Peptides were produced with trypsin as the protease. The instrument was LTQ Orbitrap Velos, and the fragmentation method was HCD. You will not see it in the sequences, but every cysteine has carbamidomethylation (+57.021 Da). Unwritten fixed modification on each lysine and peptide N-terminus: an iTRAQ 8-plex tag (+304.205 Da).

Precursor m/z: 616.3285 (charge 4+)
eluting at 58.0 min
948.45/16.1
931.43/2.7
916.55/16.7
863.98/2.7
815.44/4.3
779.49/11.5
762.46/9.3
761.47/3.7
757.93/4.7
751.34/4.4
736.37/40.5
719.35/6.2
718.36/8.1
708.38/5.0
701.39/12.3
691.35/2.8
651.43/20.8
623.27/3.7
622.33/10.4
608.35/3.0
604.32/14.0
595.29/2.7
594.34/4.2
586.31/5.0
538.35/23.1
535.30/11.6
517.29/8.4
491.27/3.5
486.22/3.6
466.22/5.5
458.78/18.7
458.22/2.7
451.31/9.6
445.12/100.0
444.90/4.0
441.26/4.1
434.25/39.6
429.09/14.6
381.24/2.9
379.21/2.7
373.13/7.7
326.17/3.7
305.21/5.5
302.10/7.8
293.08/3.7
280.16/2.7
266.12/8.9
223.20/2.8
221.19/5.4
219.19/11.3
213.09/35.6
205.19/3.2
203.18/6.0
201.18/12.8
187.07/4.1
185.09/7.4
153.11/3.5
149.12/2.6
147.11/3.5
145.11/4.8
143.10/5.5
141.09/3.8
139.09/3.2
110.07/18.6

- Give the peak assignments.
  451.31 -> y(1) | 538.35 -> y(2) | 651.43 -> y(3) | 779.49 -> y(4) | 916.55 -> y(5) | 458.78 -> y(5)(2+) | 608.35 -> y(8)(2+) | 701.39 -> y(10)(2+) | 757.93 -> y(11)(2+) | 815.44 -> y(12)(2+) | 863.98 -> y(13)(2+) | 434.25 -> b(1) | 535.30 -> b(2) | 622.33 -> b(3) | 736.37 -> b(4) | 948.45 -> b(6) | 761.47 -> y(4)-18 | 762.46 -> y(4)-17 | 381.24 -> y(4)-18(2+) | 517.29 -> b(2)-18 | 604.32 -> b(3)-18 | 718.36 -> b(4)-18 | 719.35 -> b(4)-17 | 931.43 -> b(6)-17 | 594.34 -> a(3) | 708.38 -> a(4) | 185.09 -> int PD-28 | 187.07 -> int GE | 213.09 -> int PD | 266.12 -> int HQ | 302.10 -> int GED | 326.17 -> int PDL | 373.13 -> int GEDA | 379.21 -> int IHQ | 110.07 -> imm H | 305.21 -> tag ion

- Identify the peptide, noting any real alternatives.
  ETSNPDLGEDAIHQLSK, 99%

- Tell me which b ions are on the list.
  b1, b2, b3, b4 and b6.